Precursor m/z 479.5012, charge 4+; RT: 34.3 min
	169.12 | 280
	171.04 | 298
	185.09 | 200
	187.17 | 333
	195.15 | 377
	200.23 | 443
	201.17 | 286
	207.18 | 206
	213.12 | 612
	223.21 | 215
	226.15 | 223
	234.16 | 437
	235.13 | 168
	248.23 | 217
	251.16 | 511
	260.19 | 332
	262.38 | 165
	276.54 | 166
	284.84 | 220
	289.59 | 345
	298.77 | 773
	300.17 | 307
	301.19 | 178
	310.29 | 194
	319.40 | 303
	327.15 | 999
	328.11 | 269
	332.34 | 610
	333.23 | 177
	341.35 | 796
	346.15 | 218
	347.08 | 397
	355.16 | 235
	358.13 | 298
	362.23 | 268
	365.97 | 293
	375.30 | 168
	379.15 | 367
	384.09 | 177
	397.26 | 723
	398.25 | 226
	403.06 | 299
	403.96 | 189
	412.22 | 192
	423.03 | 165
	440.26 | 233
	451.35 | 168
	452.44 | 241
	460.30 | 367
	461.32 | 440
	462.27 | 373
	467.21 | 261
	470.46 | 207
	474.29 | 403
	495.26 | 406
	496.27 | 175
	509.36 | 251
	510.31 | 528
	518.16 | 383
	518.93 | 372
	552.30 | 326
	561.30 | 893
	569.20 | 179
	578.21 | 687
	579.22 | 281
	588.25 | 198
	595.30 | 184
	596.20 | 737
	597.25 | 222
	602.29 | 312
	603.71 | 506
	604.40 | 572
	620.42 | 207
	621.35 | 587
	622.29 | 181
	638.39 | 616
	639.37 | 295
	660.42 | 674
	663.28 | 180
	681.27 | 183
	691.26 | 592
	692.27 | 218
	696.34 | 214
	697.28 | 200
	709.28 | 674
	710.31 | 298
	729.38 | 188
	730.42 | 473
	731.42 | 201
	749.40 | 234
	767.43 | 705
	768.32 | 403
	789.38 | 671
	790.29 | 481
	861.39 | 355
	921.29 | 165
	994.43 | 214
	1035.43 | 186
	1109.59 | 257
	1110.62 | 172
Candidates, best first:
- GHYHTIPDNLEQLHLK (prob. 0.99)
PTMs: none
Monoisotopic mass: 1913.9748 Da
Backbone bonds with an ion: 13 of 15
Organism: Homo sapiens
Observed mass: 1913.976 Da
Peaks accounted for: 260.19 y2+ +LK; 397.26 y3+ +H; 510.31 y4+ +L; 638.39 y5+ +Q; 767.43 y6+ +E; 332.34 y8+++ +NL; 1109.59 y9+ +D; 603.71 y10++ +P; 660.42 y11++ +I; 861.39 y14++ +YHT; 195.15 b2+ +GH; 358.13 b3+ +Y; 495.26 b4+ +H; 248.23 b4++; 596.20 b5+ +T; 298.77 b5++; 709.28 b6+ +I; 355.16 b6++; 461.32 b8++ +PD; 1035.43 b9+ +N; 518.16 b9++; 620.42 y5-H2O+; 749.40 y6-H2O+; 578.21 b5-H2O+; 509.36 b9-H2O++; 467.21 a4+; 398.25 y3+ isotope; 496.27 b4+ isotope; 579.22 b5-H2O+ isotope; 597.25 b5+ isotope; 710.31 b6+ isotope; 768.32 y6+ isotope; 1110.62 y9+ isotope

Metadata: In terms of species, the sample is from Homo sapiens. Recorded for this sample: material: skeletal muscle biopsy; clinical group: healthy (no neuromuscular disorder); extract: whole tissue protein lysate, tryptic digest. Protein digestion was performed with trypsin. MS/MS on Orbitrap Fusion Lumos, fragmentation by HCD. The fragment scans are low resolution (about ±0.5 m/z).